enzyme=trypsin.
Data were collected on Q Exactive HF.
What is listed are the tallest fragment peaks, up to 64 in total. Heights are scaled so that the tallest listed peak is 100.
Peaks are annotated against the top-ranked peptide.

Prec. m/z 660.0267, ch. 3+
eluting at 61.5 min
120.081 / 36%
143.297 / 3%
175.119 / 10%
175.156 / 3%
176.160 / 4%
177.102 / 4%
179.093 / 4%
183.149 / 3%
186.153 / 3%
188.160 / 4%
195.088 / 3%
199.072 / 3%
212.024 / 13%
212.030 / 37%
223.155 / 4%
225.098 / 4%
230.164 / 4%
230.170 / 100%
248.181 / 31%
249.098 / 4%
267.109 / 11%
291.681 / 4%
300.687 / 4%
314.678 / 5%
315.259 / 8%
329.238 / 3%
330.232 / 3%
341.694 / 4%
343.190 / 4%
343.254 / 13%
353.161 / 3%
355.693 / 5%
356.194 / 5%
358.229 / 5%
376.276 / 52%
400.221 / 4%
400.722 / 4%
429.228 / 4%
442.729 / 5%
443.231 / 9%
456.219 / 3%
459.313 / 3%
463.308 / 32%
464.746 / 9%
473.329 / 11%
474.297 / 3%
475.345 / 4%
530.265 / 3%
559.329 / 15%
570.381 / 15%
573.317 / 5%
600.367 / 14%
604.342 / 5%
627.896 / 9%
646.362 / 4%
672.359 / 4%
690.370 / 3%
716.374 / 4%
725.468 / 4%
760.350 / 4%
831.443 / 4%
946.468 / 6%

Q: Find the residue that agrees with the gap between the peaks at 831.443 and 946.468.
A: The step is 115.025; aspartate (D) has residue mass 115.027 and matches it.

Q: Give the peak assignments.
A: 376.276 is y1 +K[TMT6plex]; 463.308 is y2 +S; 600.367 is y3 +H; 300.687 is y3++; 343.254 is b1 +[TMT6plex]-I; 559.329 is b3 +TD; 646.362 is b4 +S; 831.443 is b6 +GQ; 946.468 is b7 +D; 223.155 is y2-H2O++; 291.681 is y3-H2O++; 315.259 is a1; 120.081 is imm. F; 230.170 is whole tag

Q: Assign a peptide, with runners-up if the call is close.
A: [TMT6plex]-ITDSGQDTAFLHSK[TMT6plex]
Estimated probability: 0.99
Alternative assignments: none in contention

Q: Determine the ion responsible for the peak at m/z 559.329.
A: m/z 559.329 represents b3, namely the first 3 residues (ITD), charge 1+.

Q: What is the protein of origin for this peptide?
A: Zinc finger CCCH-type antiviral protein 1 (Zc3hav1, Q3UPF5), residues 444 to 457.

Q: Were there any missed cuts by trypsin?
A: No.

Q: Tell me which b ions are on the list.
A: b1, b3, b4, b6 and b7.